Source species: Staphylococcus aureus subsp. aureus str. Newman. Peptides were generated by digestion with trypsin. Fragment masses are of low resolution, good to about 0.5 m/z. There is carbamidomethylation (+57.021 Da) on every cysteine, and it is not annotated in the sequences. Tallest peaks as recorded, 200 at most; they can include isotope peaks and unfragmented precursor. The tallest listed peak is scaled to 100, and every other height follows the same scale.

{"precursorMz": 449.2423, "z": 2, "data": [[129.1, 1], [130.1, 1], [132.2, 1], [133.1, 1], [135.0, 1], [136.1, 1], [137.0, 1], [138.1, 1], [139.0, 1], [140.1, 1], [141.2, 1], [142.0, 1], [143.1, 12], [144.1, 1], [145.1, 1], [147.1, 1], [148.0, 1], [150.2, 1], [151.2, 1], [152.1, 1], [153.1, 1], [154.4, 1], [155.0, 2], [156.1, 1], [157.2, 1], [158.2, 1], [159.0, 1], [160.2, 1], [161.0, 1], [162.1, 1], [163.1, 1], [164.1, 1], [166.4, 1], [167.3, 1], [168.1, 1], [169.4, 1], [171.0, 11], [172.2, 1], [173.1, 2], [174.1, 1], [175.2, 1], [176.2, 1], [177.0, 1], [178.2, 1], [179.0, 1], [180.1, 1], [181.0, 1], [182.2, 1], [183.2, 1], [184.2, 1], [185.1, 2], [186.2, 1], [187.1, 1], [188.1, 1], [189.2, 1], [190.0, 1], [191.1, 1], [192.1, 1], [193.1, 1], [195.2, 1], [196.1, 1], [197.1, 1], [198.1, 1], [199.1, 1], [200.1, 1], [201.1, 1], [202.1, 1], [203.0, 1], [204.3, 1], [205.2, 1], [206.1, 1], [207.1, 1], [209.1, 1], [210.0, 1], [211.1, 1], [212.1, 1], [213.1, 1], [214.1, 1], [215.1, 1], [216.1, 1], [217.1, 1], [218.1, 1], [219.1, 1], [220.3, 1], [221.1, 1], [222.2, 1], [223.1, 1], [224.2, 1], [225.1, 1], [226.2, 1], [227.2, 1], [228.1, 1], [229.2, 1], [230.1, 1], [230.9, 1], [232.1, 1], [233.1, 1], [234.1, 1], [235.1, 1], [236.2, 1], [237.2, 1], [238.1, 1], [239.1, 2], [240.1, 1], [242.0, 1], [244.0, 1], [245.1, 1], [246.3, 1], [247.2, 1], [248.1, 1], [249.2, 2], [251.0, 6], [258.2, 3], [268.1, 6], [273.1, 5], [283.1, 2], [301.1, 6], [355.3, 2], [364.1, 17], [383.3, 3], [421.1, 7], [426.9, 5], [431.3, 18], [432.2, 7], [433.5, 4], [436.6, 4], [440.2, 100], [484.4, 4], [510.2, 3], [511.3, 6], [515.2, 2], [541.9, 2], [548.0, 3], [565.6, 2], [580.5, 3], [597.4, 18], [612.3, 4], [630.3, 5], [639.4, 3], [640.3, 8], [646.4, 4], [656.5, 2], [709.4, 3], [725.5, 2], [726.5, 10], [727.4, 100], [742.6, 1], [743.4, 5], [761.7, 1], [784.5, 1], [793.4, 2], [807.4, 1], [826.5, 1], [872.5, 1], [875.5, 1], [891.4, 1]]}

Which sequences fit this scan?
GISEQDLK(+8) (0.99)

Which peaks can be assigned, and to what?
143.1,a2
155.0,y1
171.0,b2
258.2,b3
268.1,y2
364.1,y6++
383.3,y3
440.2,p-H2O++
511.3,y4
515.2,b5
612.3,b6-H2O
630.3,b6
640.3,y5
709.4,y6-H2O
725.5,b7-H2O
726.5,b7-NH3
727.4,y6
743.4,b7

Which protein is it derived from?
65 kDa membrane protein (NWMN_1872, A6QIG2), residues 314 to 321.

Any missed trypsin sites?
It has none.

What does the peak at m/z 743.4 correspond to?
The peak at m/z 743.4 is the ion b7, which here means the first 7 residues (GISEQDL), charge 1+.

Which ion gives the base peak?
m/z 727.4 is assigned as y6, that is, the last 6 residues (SEQDLK), charge 1+.